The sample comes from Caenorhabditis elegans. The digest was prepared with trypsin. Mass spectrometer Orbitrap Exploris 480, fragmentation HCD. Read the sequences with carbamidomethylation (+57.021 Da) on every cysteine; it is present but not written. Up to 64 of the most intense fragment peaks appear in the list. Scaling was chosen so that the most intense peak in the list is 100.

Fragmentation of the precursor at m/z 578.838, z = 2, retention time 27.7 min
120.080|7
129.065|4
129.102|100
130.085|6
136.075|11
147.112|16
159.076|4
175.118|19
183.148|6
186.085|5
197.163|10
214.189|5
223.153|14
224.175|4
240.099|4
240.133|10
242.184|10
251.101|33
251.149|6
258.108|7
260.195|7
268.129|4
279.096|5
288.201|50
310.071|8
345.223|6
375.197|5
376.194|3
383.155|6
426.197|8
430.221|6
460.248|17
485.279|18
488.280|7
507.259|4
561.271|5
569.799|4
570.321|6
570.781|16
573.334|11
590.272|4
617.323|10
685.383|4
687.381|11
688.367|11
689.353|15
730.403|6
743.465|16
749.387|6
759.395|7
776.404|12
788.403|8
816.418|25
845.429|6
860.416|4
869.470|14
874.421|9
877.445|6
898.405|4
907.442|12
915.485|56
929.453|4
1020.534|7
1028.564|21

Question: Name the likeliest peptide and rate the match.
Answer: KIVENIGDLR (confidence 99%)

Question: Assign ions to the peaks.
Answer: 175.118 -> y1 +R, 288.201 -> y2 +L, 460.248 -> y4 +GD, 573.334 -> y5 +I, 687.381 -> y6 +N, 816.418 -> y7 +E, 915.485 -> y8 +V, 1028.564 -> y9 +I, 242.184 -> b2 +KI, 869.470 -> b8, 224.175 -> b2-H2O, 214.189 -> a2, 570.321 -> prec-NH3++

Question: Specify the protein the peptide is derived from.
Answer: E3 ubiquitin-protein ligase hecd-1 (hecd-1, V6CLA2), residues 531 to 540.